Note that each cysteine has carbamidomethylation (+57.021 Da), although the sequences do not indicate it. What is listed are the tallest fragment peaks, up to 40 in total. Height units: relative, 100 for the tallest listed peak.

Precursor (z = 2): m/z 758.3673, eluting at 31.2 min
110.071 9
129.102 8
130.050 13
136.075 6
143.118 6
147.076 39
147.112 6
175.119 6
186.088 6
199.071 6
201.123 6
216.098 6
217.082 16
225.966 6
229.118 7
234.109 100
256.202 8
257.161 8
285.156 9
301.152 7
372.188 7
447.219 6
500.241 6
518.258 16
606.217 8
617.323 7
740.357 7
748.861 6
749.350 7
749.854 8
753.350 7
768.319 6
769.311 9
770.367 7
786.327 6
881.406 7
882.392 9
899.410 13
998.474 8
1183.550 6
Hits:
* EVANEGDALVAGGVSQ: firm, 99%
Chemical formula: C62H102N18O26 | Error: -0.8 ppm | Explained intensity: 70% | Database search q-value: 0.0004 | Neutral mass: 1514.720 Da
Fragment matches:
m/z 130.05: y1-NH3
m/z 147.08: y1
m/z 186.09: internal AN
m/z 201.12: a2
m/z 216.10: y2-H2O
m/z 217.08: y2-NH3
m/z 229.12: b2
m/z 234.11: y2
m/z 285.16: internal VAN
m/z 301.15: internal GGVS
m/z 372.19: y4-H2O
m/z 447.22: y5
m/z 500.24: y6-H2O
m/z 518.26: y6
m/z 617.32: y7
m/z 749.85: prec-NH3++
m/z 768.32: b8-H2O
m/z 786.33: b8
m/z 881.41: b9-H2O
m/z 899.41: b9
m/z 998.47: b10
m/z 1183.55: b13

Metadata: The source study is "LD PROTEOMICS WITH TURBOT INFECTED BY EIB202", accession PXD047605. The biological source of the sample is Scophthalmus maximus. Sample conditions: material: liver lipid droplets; time: 48 hours post-injection; treatment: PBS injection (control). Digestion was done with trypsin. Instrument = Q Exactive HF; fragmentation = HCD.